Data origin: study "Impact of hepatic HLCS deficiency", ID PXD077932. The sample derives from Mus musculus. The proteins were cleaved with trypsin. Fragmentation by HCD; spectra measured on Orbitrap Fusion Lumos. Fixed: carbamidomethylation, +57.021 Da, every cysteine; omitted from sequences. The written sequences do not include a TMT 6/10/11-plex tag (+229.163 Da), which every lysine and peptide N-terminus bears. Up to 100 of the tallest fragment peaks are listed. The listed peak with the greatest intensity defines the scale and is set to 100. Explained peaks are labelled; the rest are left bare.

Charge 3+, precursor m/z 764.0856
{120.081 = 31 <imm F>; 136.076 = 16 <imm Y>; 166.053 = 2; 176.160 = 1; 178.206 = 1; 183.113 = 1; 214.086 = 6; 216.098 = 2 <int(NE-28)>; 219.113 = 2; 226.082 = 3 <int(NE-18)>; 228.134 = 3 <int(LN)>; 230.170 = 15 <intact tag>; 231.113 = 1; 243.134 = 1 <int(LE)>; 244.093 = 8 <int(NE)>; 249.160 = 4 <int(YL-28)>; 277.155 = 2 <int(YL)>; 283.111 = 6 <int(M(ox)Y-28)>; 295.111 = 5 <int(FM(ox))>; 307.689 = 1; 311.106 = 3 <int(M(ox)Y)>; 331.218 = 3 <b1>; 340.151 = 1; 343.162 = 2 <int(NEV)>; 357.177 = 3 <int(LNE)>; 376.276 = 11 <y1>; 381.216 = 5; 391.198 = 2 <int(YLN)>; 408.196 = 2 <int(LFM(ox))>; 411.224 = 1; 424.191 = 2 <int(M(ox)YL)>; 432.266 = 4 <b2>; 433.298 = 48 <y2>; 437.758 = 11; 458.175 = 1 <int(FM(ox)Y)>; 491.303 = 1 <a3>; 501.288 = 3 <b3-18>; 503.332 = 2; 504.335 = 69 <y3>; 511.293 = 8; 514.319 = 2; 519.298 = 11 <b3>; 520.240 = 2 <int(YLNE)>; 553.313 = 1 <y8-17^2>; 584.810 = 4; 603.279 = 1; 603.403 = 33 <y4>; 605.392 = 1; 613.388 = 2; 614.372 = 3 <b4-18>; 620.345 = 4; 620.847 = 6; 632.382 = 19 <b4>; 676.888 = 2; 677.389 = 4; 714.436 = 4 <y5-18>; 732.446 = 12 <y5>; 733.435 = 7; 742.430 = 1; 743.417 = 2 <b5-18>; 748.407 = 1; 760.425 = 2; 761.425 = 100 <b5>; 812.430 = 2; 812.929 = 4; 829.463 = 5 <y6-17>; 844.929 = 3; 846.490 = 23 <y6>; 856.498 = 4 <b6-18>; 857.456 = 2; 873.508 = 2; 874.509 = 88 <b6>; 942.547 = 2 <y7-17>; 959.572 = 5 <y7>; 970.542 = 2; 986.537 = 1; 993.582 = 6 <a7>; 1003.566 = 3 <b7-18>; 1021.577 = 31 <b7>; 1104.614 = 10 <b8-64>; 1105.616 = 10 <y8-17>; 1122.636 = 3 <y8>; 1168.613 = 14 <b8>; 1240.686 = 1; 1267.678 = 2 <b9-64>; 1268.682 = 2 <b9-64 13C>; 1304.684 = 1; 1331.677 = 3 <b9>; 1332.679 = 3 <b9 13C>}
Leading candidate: TTSLELFM(ox)YLNEVAGK
Confidence: near certain, 99%
Theoretical neutral mass: 2289.2332 Da; Intensity explained: 87%; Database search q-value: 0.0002; Protein: Argininosuccinate synthase (Ass1, P16460); Taxon: Mus musculus; Neutral mass: 2289.235 Da